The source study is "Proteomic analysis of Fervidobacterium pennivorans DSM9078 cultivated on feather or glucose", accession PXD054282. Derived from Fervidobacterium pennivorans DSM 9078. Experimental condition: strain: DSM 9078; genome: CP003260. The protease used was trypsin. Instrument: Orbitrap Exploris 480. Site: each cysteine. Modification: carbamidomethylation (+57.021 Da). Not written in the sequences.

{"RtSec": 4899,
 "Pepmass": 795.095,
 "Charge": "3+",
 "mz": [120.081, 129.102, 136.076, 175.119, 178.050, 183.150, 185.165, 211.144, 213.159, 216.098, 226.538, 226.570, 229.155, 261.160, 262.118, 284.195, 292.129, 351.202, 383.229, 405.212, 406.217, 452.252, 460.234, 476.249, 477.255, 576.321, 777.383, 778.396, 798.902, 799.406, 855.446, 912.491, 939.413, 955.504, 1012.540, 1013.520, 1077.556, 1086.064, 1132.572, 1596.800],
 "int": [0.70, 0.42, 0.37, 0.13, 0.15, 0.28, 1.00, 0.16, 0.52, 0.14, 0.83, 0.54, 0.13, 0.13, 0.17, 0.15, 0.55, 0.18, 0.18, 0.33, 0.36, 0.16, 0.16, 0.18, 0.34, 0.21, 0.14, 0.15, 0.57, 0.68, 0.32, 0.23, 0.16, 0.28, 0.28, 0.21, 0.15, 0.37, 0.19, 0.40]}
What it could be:
- VIFNSILPEELRDYNKTFGK 90%
Elemental formula: C110H171N27O32; Explained intensity: 54%; Bonds covered: 6 of 19; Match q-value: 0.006; Observed mass: 2382.263 Da
Peak annotations:
ion	m/z
imm(F)	120.081
y1-H2O	129.102
imm(Y)	136.076
internal LP-CO	183.150
a2	185.165
internal LP	211.144
b2	213.159
internal IF	261.160
internal FN	262.118
y3	351.202
y4	452.252
y13^2+	798.902
y13^2+ M+1	799.406
y14^2+	855.446
y16^2+	955.504
y18-NH3^2+	1077.556
y18^2+	1086.064
y13	1596.800